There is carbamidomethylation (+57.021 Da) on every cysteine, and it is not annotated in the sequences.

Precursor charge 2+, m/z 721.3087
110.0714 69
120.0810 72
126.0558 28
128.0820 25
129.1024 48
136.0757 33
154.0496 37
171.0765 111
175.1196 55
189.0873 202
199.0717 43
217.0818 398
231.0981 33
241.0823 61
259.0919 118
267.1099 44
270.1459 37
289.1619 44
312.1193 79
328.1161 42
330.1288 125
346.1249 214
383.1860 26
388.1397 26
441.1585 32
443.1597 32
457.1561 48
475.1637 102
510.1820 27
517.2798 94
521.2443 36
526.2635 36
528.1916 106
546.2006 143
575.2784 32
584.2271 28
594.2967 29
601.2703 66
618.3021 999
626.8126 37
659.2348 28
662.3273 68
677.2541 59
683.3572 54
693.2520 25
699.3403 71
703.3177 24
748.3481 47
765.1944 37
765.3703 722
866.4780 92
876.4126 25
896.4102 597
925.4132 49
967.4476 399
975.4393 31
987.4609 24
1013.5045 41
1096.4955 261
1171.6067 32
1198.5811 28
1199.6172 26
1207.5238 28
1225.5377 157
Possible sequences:
#1 SEEEAMFPTMNR (prob. 0.99)
Modified residues: none | Elemental formula: C59H92N16O22S2 | Calculated monoisotopic mass: 1440.6014 Da | Share of listed intensity explained: 79% | Cleavages seen: 9 of 11 | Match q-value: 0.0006 | Measured neutral mass: 1440.603 Da | Residues whose order the peaks leave open: S1-E2, T9-M10
Fragment ions: 618.3021 = y5 | 765.3703 = y6 | 896.4102 = y7 | 967.4476 = y8 | 217.0818 = b2 | 1096.4955 = y9 | 346.1249 = b3 | 189.0873 = a2 | 1225.5377 = y10 | 546.2006 = b5 | 330.1288 = internal-EEA | 259.0919 = internal-EE | 528.1916 = b5-H2O | 475.1637 = b4 | 312.1193 = internal-EEA-H2O | 120.0810 = imm F | 601.2703 = y5-NH3 | 241.0823 = internal-EE-H2O | 677.2541 = b6 | 175.1196 = y1 | 457.1561 = b4-H2O | 748.3481 = y6-NH3 | 289.1619 = y2 | 199.0717 = b2-H2O | 328.1161 = b3-H2O | 521.2443 = y4 | 231.0981 = internal-EE-CO | 659.2348 = b6-H2O | 1207.5238 = y10-H2O | 383.1860 = y6++

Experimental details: Source species: Rattus norvegicus. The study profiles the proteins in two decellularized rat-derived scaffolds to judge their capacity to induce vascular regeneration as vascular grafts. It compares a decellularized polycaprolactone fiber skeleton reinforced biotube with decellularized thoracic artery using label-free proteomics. Conditions of this sample: material: decellularized polycaprolactone fiber reinforced biotube. The protein sample was treated with trypsin for digestion. Instrument used: Orbitrap Fusion. Fragmentation used: HCD.